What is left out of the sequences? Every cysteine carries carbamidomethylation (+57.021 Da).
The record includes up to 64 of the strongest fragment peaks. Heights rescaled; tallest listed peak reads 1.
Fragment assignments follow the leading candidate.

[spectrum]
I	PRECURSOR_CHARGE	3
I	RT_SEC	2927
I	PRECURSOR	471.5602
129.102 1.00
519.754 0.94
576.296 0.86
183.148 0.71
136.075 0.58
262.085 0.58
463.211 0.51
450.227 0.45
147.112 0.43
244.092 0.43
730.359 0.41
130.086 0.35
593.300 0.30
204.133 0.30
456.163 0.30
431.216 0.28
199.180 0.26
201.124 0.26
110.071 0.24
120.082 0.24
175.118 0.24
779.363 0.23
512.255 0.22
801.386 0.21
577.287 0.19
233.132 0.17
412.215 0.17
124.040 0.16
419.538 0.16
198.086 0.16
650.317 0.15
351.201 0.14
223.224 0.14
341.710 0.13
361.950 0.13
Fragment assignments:
m/z 147.112: y1
m/z 204.133: y2
m/z 351.201: y3
m/z 463.211: y7++
m/z 519.754: y8++
m/z 576.296: y9++
m/z 262.085: b3
m/z 129.102: y1-H2O
m/z 130.086: y1-NH3
m/z 198.086: b3-CH4SO
m/z 450.227: parent-CH4SO+++
m/z 120.082: imm(F)
Suggested sequence: GGM(+15.99)ILCREEFGK, 0.99
Modified residues: oxidation on M3
Elemental formula: C59H97N17O19S2
Mass error: -0.0 ppm
Organism: Bacillus atrophaeus
Order not shown by the fragments: G1-M3, C6-E9

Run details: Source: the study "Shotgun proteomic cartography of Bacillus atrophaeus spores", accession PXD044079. Species of origin: Bacillus atrophaeus ATCC 9372. The sample: strain: ATCC 9372; material: spores; extract: SDS-PAGE single band, trypsin digest. Digest: trypsin. Instrument of acquisition: Q Exactive HF.